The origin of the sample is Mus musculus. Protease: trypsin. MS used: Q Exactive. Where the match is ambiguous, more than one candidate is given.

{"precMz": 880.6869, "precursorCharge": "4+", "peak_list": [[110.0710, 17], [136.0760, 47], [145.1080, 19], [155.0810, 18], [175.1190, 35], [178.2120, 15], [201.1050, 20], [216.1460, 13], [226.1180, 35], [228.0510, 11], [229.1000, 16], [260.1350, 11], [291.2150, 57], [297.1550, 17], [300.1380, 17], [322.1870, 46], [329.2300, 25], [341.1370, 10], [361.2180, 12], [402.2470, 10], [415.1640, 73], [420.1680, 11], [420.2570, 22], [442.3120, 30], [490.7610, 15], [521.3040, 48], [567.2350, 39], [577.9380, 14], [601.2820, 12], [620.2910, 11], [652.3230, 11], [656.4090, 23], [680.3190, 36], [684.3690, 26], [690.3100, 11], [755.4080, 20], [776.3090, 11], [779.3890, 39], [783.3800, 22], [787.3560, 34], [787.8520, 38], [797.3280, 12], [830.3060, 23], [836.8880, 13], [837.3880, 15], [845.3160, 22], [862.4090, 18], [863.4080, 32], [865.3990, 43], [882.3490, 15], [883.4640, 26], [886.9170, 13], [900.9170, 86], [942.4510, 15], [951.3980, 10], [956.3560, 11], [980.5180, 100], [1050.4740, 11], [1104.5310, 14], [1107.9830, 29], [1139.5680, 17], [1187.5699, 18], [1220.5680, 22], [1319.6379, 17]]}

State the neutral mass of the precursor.
In daltons, 3518.718, from (m/z − 1.00728) × 4.

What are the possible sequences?
[iTRAQ4plex]-DC[Carbamidomethyl]FIVYQGHHGDVGAPMADVILPGAAYTEK[iTRAQ4plex] (99%)

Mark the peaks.
y1	291.2150
y2	420.2570
y3	521.3040
y4	684.3690
y5	755.4080
y7	883.4640
y8	980.5180
y8++	490.7610
b1	260.1350
b2	420.1680
b3	567.2350
b4	680.3190
b5	779.3890
b6	942.4510
b12++	787.3560
b13++	836.8880
b14++	865.3990
b15++	900.9170
b18++	1050.4740
y2-H2O	402.2470
a4	652.3230
internal PG	155.0810
internal PM-CO	201.1050
internal GAP	226.1180
internal PM	229.1000
internal PGAA	297.1550
internal APM	300.1380
internal PMAD	415.1640
Imm-H	110.0710
Imm-Y	136.0760
tag ion	145.1080
b12++ 13C	787.8520
b13++ 13C	837.3880